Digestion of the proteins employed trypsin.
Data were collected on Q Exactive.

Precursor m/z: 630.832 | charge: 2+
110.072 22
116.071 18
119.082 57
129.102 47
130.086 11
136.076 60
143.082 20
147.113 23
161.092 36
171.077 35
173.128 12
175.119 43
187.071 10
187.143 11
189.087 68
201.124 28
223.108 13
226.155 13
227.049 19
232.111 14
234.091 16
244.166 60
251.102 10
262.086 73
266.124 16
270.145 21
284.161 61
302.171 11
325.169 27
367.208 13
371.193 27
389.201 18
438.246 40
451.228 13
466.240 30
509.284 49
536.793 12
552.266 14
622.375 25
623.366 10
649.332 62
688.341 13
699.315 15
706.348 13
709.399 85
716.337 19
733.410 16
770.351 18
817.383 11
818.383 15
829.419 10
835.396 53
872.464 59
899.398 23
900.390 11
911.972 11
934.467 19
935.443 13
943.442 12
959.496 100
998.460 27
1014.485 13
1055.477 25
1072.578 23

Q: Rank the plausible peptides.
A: STLSYSIAGHPK - confident

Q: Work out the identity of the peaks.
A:
959.496  y9
709.399  y7
189.087  b2
284.161  b3-H2O
136.076  Imm-Y
244.166  y2
872.464  y8
509.284  y5
129.102  y1-H2O
438.246  y4
161.092  a2
171.077  b2-H2O
201.124  internal-LS
371.193  b4-H2O
1072.578  y10
147.113  y1
110.072  Imm-H
389.201  b4
266.124  internal-AGH
552.266  b5
223.108  internal-SY-CO
226.155  y2-H2O
536.793  y10(2+)
173.128  internal-LS-CO
302.171  b3
130.086  y1-NH3
251.102  internal-SY
Probable co-eluting peptide: KKPPEGTVGYGEPTFER, 3+, precursor 631.32. Ions: y1 175.119, y3 451.228, y5 649.332, y7 835.396, y8 998.460, y9 1055.477